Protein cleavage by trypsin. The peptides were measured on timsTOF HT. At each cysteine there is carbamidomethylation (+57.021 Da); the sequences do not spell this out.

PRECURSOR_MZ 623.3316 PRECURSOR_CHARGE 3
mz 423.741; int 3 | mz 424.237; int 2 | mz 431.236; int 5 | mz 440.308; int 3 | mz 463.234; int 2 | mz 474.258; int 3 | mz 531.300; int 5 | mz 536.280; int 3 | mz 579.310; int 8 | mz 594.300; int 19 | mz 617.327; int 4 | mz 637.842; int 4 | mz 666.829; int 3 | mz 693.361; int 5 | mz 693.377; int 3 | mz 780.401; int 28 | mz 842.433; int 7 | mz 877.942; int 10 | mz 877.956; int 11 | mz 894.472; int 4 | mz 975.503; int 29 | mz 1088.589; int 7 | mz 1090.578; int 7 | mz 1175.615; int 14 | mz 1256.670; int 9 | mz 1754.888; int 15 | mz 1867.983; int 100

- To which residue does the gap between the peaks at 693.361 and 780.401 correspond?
  The step is 87.040; serine (S) has residue mass 87.032 and matches it.

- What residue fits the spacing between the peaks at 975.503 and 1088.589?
  Gap of 113.086 observed, consistent with residue mass 113.084 for leucine or isoleucine (L/I).

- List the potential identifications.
  IAVRPHGDEISVYQGAR (prob. 99%)

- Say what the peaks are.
  m/z 423.741: b(8)++
m/z 431.236: y(4)+
m/z 536.280: b(10)-NH3++
m/z 579.310: b(11)-H2O++
m/z 594.300: y(5)+
m/z 617.327: precursor-H2O+++
m/z 637.842: b(12)++
m/z 693.361: y(6)+
m/z 780.401: y(7)+
m/z 842.433: y(15)++
m/z 877.956: y(16)++
m/z 975.503: b(9)+
m/z 1088.589: b(10)+
m/z 1175.615: b(11)+
m/z 1256.670: b(12)-H2O+
m/z 1754.888: y(16)+
m/z 1867.983: precursor+

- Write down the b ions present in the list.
  b8, b9, b10, b11 and b12.